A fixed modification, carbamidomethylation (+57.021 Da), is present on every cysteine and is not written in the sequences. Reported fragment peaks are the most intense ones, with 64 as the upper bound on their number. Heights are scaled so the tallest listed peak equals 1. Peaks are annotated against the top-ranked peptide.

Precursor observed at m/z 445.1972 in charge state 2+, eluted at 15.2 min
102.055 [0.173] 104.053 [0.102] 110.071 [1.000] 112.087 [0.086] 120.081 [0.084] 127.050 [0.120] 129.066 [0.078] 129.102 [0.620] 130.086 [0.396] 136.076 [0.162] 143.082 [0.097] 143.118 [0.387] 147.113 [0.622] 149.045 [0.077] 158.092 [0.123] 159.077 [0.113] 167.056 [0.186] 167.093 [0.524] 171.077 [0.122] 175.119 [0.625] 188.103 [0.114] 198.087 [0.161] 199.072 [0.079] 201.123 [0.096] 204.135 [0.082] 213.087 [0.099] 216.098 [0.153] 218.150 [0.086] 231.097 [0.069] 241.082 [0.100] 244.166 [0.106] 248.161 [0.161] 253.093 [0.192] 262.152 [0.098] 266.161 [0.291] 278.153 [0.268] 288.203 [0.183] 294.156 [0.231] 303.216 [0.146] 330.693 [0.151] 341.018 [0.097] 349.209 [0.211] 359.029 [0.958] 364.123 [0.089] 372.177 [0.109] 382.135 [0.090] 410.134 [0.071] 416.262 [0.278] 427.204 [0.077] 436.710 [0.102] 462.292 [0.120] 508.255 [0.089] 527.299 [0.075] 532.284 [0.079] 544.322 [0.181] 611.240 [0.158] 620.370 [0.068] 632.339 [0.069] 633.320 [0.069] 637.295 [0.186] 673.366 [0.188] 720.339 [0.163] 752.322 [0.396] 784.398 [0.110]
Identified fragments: immonium E (102.06) | immonium M (104.05) | immonium H (110.07) | immonium R-NH3 (112.09) | y1-NH3 (158.09) | y1 (175.12) | b2 (253.09) | y2 (262.15) | b3-H2O (364.12) | b3 (382.14) | y4 (508.26) | y5 (637.30) | y6 (752.32)
Ranked matches:
1) HDEVM(ox)SR - 0.99
Mods: oxidation on M5
Backbone bonds with an ion: 5 of 6
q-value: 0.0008
Residues whose order the peaks leave open: V4-M5

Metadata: Species in the dataset: Homo sapiens and Mus musculus. Sample details: material: pancreatic islets. Cleaved with trypsin. For these measurements the instrument was Q Exactive and fragmentation was done by HCD.